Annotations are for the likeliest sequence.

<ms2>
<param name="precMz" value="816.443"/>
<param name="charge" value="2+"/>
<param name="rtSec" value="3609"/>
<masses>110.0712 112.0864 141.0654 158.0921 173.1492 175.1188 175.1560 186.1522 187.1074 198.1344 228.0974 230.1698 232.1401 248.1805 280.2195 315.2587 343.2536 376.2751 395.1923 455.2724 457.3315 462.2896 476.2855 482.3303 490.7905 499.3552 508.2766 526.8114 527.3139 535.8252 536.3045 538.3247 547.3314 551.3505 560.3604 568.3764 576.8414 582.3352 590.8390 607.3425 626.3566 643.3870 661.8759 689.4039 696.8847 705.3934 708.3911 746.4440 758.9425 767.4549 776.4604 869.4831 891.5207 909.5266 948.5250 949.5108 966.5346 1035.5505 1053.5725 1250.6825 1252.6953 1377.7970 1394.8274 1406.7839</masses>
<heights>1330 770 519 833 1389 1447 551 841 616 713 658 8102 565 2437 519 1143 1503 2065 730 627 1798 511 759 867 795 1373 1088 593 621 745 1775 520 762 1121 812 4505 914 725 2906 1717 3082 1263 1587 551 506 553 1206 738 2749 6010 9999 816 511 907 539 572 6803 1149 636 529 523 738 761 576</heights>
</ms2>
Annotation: 112.0864 -> imm. R-17, 158.0921 -> y1-17, 175.1188 -> y1, 230.1698 -> whole tag, 232.1401 -> y2, 315.2587 -> a1, 343.2536 -> b1, 395.1923 -> internal PPEA, 482.3303 -> b2-17, 499.3552 -> b2, 508.2766 -> internal PPEAL, 538.3247 -> b8-98^2, 568.3764 -> b3-98, 607.3425 -> internal PPEALV, 626.3566 -> y6-17, 643.3870 -> y6, 767.4549 -> parent-98^2, 869.4831 -> y8, 891.5207 -> b6-98, 948.5250 -> y9-18, 949.5108 -> y9-17, 966.5346 -> y9, 1035.5505 -> y10-98
Best candidate: (+229.16)-LRS(+79.97)PPEALVQGR, very strong, 99%
Calculated mass: 1630.8759 Da; Backbone bonds with an ion: 7 of 11; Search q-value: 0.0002; Source protein: LIM domain and actin-binding protein 1 (LIMA1, Q9UHB6); Position in protein: 130-141; Protein's organism: Homo sapiens; Measured neutral mass: 1630.871 Da

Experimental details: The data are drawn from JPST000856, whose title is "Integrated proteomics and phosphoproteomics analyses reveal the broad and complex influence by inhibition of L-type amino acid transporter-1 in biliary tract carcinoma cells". The sample material stems from Homo sapiens. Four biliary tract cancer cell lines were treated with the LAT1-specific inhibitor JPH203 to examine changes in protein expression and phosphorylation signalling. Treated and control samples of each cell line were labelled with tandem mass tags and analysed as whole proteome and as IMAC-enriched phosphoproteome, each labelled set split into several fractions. Sample conditions: strain: HuCCT1; material: biliary tract cancer cells; extract: IMAC phosphopeptide enrichment. The digesting enzyme was trypsin. Instrument = Q Exactive.